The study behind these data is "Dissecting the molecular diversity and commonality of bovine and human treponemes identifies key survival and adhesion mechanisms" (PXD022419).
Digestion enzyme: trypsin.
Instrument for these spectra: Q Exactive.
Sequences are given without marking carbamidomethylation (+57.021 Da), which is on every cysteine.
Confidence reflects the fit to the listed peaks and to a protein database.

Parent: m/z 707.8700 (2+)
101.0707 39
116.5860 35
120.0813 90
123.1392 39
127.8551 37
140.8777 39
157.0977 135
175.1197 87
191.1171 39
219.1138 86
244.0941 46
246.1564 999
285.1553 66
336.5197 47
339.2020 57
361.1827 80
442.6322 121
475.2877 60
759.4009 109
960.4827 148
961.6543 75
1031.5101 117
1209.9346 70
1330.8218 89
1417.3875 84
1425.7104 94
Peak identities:
- 175.1197: y1
- 246.1564: y2
- 361.1827: y3
- 759.4009: y7
- 960.4827: y9
- 1031.5101: y10
- 157.0977: b2
- 285.1553: int GVGA
Putative peptide: VGVGAANSGVELN[Deamidated]AR 99%
Formula: C58H99N19O22
Theoretical neutral mass: 1413.7212 Da
Matched intensity: 60%
Cleavages seen: 7 of 14
Source protein: TAXI family TRAP transporter solute receptor (HMPREF9195_02351, A0AA87TDX4)
Precursor neutral mass: 1413.725 Da
Residues the ladder does not order: V1-G2, V3-A5, N7-S8, G9-L12